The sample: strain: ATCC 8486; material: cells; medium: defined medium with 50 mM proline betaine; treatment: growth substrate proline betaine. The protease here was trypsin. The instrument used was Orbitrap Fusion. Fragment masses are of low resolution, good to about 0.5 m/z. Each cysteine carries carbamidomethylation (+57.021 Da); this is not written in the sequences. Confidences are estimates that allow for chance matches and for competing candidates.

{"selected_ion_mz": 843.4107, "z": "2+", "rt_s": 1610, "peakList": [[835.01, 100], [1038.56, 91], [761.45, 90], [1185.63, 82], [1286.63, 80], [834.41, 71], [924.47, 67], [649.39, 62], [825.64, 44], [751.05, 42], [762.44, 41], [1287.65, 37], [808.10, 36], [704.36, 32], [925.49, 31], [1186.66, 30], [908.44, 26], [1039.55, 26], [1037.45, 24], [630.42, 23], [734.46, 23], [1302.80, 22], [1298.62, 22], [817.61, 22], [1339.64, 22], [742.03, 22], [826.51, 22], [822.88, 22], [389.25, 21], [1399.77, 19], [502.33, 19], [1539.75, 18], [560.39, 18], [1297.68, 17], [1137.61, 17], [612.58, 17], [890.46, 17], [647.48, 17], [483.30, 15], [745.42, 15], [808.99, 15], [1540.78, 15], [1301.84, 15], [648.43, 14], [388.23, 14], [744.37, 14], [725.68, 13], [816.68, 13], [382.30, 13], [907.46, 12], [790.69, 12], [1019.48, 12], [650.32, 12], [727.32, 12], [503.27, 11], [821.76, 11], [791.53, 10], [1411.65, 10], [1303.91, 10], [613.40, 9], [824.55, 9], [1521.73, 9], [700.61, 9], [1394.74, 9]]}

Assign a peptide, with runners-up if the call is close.
#1 GQTLTFNYGGSGDLQK | 0.99

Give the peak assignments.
{"382.30": "b4-H2O", "388.23": "y3", "483.30": "b5-H2O", "560.39": "y5", "630.42": "b6-H2O", "647.48": "y6", "648.43": "b6", "700.61": "y13^2+", "704.36": "y7", "734.46": "a7", "744.37": "b7-H2O or y8-NH3", "745.42": "b7-NH3", "751.05": "y14^2+", "761.45": "y8", "834.41": "prec-H2O^2+", "907.46": "b8-H2O or y9-NH3", "908.44": "b8-NH3", "924.47": "y9", "1038.56": "y10", "1185.63": "y11", "1186.66": "y11 13C", "1286.63": "y12", "1287.65": "y12 13C", "1298.62": "b13", "1394.74": "b14-NH3", "1399.77": "y13", "1411.65": "b14", "1521.73": "b15-H2O", "1539.75": "b15", "1540.78": "b15 13C"}